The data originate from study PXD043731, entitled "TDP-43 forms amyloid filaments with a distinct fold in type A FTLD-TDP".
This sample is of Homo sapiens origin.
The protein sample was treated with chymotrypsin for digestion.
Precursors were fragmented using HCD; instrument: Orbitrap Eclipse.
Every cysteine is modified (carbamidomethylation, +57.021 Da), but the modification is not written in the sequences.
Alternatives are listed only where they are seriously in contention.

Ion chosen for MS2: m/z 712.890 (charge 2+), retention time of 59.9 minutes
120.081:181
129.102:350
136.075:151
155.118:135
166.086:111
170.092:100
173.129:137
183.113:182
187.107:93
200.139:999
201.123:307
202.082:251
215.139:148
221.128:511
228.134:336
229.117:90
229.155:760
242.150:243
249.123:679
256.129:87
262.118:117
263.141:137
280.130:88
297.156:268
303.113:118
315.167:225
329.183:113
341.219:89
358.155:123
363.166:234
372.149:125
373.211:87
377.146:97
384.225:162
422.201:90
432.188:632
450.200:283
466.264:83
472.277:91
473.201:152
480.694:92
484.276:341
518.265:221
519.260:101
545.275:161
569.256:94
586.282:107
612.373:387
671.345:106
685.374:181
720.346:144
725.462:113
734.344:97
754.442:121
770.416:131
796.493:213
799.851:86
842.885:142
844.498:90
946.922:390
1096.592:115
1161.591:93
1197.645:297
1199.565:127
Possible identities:
1. NITDNAAIKPGTPL | 99%
Mods: none | Monoisotopic mass: 1423.7671 Da | Cleavages seen: 7 of 13 | Protein's organism: Homo sapiens
Peak assignments:
- 200.139: a_2
- 228.134: b_2
- 229.155: y_2
- 256.129: int. PGT
- 329.183: b_3
- 372.149: int. DNAA
- 384.225: int. KPGT
- 466.264: y_5-H2O
- 484.276: y_5
- 612.373: y_6
- 725.462: y_7
- 796.493: y_8
- 1096.592: y_11
- 1197.645: y_12